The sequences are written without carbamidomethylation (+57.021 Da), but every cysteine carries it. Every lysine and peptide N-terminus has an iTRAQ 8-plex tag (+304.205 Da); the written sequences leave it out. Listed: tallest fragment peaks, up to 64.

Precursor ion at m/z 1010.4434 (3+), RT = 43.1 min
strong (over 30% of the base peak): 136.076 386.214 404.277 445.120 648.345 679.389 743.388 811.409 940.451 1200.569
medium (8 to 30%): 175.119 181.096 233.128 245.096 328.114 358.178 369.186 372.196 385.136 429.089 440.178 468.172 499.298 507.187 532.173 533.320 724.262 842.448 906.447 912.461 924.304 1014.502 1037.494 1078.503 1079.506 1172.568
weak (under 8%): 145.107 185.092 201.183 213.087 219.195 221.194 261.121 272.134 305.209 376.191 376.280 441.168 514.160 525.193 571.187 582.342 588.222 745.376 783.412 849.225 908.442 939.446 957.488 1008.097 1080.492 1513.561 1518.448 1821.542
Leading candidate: VEDYEPYPDDGM(+15.99)GYGDYPM(+15.99)LPNR
Estimated confidence: confident
Could also be: none close
Error: +1.1 ppm
Explained intensity: 80%
Bonds covered: 13 of 22
Observed mass: 3028.308 Da
Fragment assignments:
* 175.119 = y1
* 386.214 = y3
* 499.298 = y4
* 743.388 = y6
* 372.196 = y6++
* 906.447 = y7
* 1078.503 = y9
* 404.277 = b1
* 533.320 = b2
* 648.345 = b3
* 811.409 = b4
* 940.451 = b5
* 1037.494 = b6
* 1200.569 = b7
* 272.134 = y2-NH3
* 369.186 = y3-NH3
* 582.342 = y5-CH4SO
* 679.389 = y6-CH4SO
* 842.448 = y7-CH4SO
* 957.488 = y8-CH4SO
* 1014.502 = y9-CH4SO
* 376.280 = a1
* 783.412 = a4
* 912.461 = a5
* 1172.568 = a7
* 185.092 = PD-CO internal
* 213.087 = PD internal
* 233.128 = PY-CO internal
* 245.096 = PM(+15.99) internal
* 261.121 = PY internal
* 328.114 = PDD internal
* 358.178 = PYP internal
* 385.136 = PDDG internal
* 532.173 = PDDGM(+15.99) internal
* 588.222 = PYPDD internal
* 136.076 = immonium Y
* 305.209 = cleaved tag
* 1079.506 = y9 13C
* 1080.492 = y9 13C2

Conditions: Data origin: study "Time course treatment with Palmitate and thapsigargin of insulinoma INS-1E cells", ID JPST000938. Sample source (organism): Rattus rattus. Sample details: material: INS-1E insulinoma cells; strain: INS-1E. The digest was prepared with trypsin. Instrument and fragmentation method: LTQ Orbitrap Velos, HCD.